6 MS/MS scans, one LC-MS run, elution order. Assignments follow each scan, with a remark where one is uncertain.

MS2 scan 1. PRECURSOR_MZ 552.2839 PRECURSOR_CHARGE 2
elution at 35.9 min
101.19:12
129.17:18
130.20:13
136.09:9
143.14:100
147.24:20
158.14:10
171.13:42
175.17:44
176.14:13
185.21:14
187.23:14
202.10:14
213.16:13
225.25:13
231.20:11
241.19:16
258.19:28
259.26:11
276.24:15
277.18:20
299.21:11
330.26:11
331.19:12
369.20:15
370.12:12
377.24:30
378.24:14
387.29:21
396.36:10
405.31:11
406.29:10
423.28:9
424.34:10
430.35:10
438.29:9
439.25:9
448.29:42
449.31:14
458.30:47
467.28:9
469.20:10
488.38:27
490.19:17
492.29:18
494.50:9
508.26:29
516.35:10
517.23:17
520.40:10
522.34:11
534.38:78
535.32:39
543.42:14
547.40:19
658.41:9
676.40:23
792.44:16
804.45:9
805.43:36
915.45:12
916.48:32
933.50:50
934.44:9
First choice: AVQEQ(deam)VATEK
Posterior probability: 0.99
Other possibilities: none
Backbone bonds with an ion: 8 of 9 | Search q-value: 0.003 | Observed mass: 1102.553 Da
Annotated peaks:
mz,ion
129.17,y1-H2O
143.14,a2
147.24,y1
171.13,b2
258.19,y2-H2O
276.24,y2
299.21,b3
377.24,y3
448.29,y4
449.31,y4 isotope
458.30,y8-H2O 2+
467.28,y8 2+
543.42,parent-H2O 2+
547.40,y5
658.41,y6-H2O
676.40,y6
805.43,y7
915.45,y8-H2O
916.48,y8-NH3
933.50,y8
934.44,y8 isotope

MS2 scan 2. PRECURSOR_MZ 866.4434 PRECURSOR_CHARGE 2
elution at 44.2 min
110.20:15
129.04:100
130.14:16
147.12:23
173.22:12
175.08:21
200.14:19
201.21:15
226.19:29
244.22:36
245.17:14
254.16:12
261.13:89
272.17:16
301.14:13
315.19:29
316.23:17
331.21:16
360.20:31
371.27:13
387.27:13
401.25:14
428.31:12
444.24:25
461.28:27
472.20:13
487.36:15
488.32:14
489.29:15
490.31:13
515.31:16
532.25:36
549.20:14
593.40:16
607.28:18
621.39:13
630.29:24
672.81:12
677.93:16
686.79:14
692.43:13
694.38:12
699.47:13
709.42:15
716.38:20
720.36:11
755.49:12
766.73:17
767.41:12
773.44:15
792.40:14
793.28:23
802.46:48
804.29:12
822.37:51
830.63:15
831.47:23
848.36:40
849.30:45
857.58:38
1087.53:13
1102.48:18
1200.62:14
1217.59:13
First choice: AKDEADE(me)KDAIATVNK
Posterior probability: 0.90
Other possibilities: none
Backbone bonds with an ion: 14 of 15 | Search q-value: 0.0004 | Observed mass: 1730.872 Da
Annotated peaks:
mz,ion
129.04,y1-H2O
147.12,y1
200.14,b2
261.13,y2
315.19,b3
360.20,y3
444.24,b4
461.28,y4
515.31,b5 or y5-NH3
532.25,y5
630.29,b6
709.42,y13 2+
716.38,y7
773.44,b7
831.47,y8
857.58,parent-H2O 2+
1087.53,b10
1102.48,y10
1200.62,b11
1217.59,y11

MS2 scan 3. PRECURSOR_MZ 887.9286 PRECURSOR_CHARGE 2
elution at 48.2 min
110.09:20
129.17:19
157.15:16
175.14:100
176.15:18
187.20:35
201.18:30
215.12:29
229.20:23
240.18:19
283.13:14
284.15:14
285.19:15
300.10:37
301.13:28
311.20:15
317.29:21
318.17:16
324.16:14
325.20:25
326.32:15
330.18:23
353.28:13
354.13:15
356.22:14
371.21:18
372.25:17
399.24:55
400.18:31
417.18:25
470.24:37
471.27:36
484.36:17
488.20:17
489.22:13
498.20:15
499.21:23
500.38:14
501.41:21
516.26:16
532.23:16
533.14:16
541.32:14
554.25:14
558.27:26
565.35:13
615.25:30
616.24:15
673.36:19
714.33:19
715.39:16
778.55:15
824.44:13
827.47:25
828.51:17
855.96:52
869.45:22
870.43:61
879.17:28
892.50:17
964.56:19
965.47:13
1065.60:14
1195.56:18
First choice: DVDSVETHLVM(ox)SQAAR selected as M+1
Posterior probability: 0.99
Other possibilities: none
Backbone bonds with an ion: 9 of 15 | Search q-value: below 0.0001 | Observed mass: 1773.843 Da (M+1 peak)
Annotated peaks:
mz,ion
110.09,Imm-H
157.15,y1-H2O
175.14,y1
187.20,a2
215.12,b2
229.20,y2-NH3
317.29,y3
330.18,b3
399.24,b4-H2O
417.18,b4
488.20,a5
498.20,b5-H2O
516.26,b5
532.23,y5
565.35,y10 2+
778.55,y7

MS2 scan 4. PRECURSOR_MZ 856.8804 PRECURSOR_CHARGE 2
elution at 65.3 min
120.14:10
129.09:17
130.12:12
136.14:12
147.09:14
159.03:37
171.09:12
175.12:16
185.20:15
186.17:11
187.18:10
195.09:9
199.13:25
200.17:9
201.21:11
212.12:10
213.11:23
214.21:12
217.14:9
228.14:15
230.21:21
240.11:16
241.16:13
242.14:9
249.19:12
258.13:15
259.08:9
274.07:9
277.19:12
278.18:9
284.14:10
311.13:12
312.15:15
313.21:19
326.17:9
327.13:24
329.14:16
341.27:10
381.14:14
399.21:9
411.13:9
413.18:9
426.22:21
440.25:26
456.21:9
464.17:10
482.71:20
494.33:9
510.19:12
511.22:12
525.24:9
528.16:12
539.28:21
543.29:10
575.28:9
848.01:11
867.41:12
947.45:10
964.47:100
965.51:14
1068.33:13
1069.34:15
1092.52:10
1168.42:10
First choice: QEASEVAEEFQDAMK selected as M+1
Posterior probability: 0.90
Other possibilities: none
Backbone bonds with an ion: 5 of 14 | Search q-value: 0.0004 | Observed mass: 1711.746 Da (M+1 peak)
Annotated peaks:
mz,ion
120.14,Imm-F
129.09,y1-H2O
147.09,y1
230.21,a2
240.11,b2-H2O
258.13,b2
311.13,b3-H2O
312.15,b3-NH3
329.14,b3
399.21,b4-NH3
464.17,y4
528.16,b5-NH3
575.28,y5-NH3 or y10-H2O 2+
1068.33,y9

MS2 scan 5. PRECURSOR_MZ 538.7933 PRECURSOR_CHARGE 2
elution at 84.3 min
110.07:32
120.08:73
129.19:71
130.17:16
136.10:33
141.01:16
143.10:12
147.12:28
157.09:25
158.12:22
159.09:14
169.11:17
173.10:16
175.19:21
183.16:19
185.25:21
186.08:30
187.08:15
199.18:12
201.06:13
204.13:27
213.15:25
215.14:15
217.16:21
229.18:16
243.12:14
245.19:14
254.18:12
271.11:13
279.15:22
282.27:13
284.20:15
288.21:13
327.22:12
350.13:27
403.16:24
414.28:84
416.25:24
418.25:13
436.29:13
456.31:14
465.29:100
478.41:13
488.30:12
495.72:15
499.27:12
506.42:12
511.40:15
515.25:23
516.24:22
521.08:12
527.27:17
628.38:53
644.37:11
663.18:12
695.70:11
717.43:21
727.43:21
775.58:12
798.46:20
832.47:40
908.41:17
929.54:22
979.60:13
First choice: FPDW(kyn)LPLGK
Posterior probability: 0.90
Other possibilities: none
Backbone bonds with an ion: 7 of 8 | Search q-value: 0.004 | Observed mass: 1075.572 Da
Annotated peaks:
mz,ion
129.19,y1-H2O
147.12,y1
204.13,y2
217.16,a2
245.19,b2
414.28,y4
465.29,y8 2+
527.27,y5
717.43,y6
832.47,y7
929.54,y8

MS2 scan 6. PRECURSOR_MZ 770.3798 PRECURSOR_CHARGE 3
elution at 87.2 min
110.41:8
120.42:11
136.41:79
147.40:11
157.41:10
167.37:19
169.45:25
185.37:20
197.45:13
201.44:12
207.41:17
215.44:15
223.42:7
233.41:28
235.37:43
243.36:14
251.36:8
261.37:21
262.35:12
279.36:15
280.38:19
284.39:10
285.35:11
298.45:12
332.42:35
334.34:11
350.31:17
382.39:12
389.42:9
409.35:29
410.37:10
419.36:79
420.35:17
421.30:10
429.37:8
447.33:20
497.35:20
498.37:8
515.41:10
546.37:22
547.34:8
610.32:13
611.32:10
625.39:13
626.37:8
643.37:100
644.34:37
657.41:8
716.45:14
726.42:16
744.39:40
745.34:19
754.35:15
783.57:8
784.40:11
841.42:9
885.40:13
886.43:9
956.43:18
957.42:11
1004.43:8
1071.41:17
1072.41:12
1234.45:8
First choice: S(-h2o)YTLPSLPYAYDALEPHFDK
Posterior probability: 0.50
Other possibilities: SYT(-h2o)LPSLPYAYDALEPHFDK 0.35
Observed mass: 2308.118 Da
Annotated peaks (top candidate):
mz,ion
110.41,Imm-H
136.41,Imm-Y
147.40,y1
334.34,b3
409.35,y3
410.37,y3 isotope
419.36,a4
429.37,b4-H2O
447.33,b4
546.37,y4
547.34,y4 isotope
625.39,y5-H2O
643.37,y5
644.34,y5 isotope
716.45,a7
744.39,b7
745.34,b7 isotope
754.35,y6-H2O
783.57,y13 2+
841.42,b8
885.40,y7
886.43,y7 isotope
956.43,y8
957.42,y8 isotope
1004.43,b9
1071.41,y9
1072.41,y9 isotope
1234.45,y10

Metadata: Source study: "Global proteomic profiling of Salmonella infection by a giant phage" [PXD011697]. The sample material stems from Salmonella phage SPN3US. The protease used was trypsin. MS used: Orbitrap Fusion Lumos. MS2 resolution: low (0.5 m/z tolerance).